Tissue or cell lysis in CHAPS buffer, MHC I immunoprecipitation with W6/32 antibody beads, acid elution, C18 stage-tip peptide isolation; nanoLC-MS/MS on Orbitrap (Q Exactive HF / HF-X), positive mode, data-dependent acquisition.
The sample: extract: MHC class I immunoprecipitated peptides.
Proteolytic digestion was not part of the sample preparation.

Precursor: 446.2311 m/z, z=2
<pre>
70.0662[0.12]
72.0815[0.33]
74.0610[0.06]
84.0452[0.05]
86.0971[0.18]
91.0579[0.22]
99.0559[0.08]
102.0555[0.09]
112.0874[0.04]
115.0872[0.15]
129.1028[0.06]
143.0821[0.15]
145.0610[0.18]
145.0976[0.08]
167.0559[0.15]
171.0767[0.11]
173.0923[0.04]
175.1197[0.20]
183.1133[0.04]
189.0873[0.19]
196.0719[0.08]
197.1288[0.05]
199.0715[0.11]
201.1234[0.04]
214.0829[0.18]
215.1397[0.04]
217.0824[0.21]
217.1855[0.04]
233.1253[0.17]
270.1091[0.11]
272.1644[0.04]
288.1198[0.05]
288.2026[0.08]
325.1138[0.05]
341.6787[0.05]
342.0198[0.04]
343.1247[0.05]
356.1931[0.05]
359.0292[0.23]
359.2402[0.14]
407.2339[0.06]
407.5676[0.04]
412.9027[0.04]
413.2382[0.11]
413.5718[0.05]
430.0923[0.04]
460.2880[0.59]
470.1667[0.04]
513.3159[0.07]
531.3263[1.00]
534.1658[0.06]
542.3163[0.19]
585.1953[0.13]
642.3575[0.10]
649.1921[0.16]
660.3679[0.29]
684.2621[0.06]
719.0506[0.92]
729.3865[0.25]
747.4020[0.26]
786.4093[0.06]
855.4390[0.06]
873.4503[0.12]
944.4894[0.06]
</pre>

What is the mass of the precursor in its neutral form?
It comes to 890.448 Da, via (m/z − 1.00728) × 2.

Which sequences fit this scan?
GSSEATALR
P(correct): 99%

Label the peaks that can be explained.
74.0610 imm T; 84.0452 imm E-H2O; 86.0971 imm L/I; 102.0555 imm E; 112.0874 imm R-NH3; 145.0610 b2; 175.1197 y1; 214.0829 b3-H2O; 270.1091 SEA-H2O internal; 288.1198 SEA internal; 288.2026 y2; 343.1247 b4-H2O; 359.2402 y3; 460.2880 y4; 513.3159 y5-H2O; 531.3263 y5; 642.3575 y6-H2O; 660.3679 y6; 729.3865 y7-H2O; 747.4020 y7

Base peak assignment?
m/z 531.3263 = y5; the last 5 residues (ATALR), charge 1+.

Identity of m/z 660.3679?
The peak at m/z 660.3679 is y6: the last 6 residues (EATALR), charge 1+.

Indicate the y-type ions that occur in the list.
y1, y2, y3, y4, y5, y6 and y7.